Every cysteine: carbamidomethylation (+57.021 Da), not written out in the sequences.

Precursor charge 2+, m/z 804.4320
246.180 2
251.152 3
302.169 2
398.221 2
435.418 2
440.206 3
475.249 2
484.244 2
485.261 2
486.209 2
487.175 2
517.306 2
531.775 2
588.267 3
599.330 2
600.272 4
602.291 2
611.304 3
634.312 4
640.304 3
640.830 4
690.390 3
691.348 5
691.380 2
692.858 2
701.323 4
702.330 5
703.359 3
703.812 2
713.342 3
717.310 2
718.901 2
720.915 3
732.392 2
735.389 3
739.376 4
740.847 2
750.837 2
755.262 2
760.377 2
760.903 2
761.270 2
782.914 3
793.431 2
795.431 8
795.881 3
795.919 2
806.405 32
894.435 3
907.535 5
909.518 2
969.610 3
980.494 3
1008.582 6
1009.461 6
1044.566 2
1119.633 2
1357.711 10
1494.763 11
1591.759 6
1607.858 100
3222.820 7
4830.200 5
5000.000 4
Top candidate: IHFSDTPTIVNHVK
Conf.: good, 90%
Modified residues: none; Share of listed intensity explained: 48%; Cleavages seen: 6 of 13; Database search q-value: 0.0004; Observed mass: 1606.849 Da; Stretches of unproven order: S4-D5, P7-H12, V13-K14
Assigned peaks:
1607.858,parent+
1494.763,y13+
1357.711,y12+
795.431,parent-H2O++
1008.582,y9+
907.535,y8+
701.323,b6+
739.376,y13-NH3++
600.272,b5+
251.152,b2+
398.221,b3+
246.180,y2+
795.919,parent-NH3++

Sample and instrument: This one is from Adineta vaga. Sample conditions: material: whole animal soluble protein extract. The proteins had been digested by trypsin. Data acquired on timsTOF Pro.